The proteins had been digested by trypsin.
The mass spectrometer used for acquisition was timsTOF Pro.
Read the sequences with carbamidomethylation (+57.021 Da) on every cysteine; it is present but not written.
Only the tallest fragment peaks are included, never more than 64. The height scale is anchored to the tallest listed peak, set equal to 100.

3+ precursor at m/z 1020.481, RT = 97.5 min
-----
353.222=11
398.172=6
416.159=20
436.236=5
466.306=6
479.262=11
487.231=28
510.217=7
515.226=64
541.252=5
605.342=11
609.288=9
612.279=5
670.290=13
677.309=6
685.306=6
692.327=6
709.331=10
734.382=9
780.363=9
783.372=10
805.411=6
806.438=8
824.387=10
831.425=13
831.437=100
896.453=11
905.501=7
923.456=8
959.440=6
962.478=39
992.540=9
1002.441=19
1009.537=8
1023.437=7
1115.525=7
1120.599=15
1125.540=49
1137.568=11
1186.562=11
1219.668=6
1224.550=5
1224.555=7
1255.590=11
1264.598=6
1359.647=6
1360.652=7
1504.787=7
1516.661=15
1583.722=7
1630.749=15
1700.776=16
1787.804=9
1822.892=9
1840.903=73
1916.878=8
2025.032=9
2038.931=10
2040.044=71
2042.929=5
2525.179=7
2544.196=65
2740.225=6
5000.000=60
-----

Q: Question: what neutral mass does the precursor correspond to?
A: 3058.421 Da, found by subtracting 1.00728 from the m/z and multiplying the difference by 3.

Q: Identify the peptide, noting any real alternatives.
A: WDNVPPADEVTYELASFYMPEAVYPR (secure, 99%)

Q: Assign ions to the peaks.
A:
398.172: internal SFY
416.159: b3
487.231: a4
510.217: internal PPADE
515.226: b4
605.342: y5
609.288: internal PPADEV
612.279: b5
709.331: b6
734.382: y6
780.363: b7
831.437: y7
962.478: y8
1125.540: y9
1224.555: b11
1255.590: y10-NH3
1264.598: y22-NH3++
1359.647: y11
1360.652: y11 M+1
1516.661: b13
1700.776: b15
1787.804: b16
1916.878: b17-H2O

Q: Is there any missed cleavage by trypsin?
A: None were missed.

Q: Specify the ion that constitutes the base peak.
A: The peak at m/z 831.437 is the ion y7, which here means the last 7 residues (PEAVYPR), charge 1+.